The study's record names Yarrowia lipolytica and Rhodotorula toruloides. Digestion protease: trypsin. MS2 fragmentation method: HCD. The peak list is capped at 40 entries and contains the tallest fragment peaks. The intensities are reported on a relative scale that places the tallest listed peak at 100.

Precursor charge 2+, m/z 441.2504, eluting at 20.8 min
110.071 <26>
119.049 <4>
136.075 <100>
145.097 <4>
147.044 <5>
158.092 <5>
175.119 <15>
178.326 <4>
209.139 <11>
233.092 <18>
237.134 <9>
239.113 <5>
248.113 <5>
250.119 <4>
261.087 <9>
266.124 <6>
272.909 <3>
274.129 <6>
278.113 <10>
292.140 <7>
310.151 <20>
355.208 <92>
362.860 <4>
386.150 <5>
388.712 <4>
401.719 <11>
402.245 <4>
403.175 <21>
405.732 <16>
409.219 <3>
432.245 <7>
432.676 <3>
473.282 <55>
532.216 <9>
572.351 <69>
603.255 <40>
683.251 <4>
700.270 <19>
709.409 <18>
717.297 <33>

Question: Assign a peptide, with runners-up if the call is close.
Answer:
#1 ATHVANIR: very strong

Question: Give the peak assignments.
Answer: y6^2 (355.208); y5 (572.351); y4 (473.282); H immonium (110.071); b3 (310.151); y6 (709.409); y7^2 (405.732); y1 (175.119); int. HV-CO (209.139); int. HV (237.134); b3-H2O (292.140); p-H2O^2 (432.245); y1-NH3 (158.092); int. TH (239.113); a2 (145.097); y3 (402.245); b4 (409.219)